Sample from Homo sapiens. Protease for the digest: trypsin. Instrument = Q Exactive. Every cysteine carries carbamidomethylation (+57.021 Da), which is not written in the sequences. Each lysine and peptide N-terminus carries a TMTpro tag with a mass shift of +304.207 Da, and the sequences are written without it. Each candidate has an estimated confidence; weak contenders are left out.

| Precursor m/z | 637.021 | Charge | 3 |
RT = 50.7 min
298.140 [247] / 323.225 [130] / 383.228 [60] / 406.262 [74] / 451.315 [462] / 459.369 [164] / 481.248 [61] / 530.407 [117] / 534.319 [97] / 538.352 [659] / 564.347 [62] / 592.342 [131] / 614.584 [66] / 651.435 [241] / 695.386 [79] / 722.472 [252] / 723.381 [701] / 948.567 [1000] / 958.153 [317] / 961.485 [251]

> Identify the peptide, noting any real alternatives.
TWMHTPEALSK
Probability: 0.99

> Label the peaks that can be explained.
y1 (451.32), y2 (538.35), y3 (651.44), y4 (722.47), y6 (948.57), b1 (406.26), b2 (592.34), b3 (723.38), b5 (961.49), b5++ (481.25), a2 (564.35), a3 (695.39), internal PEA (298.14)

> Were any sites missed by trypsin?
Zero missed sites.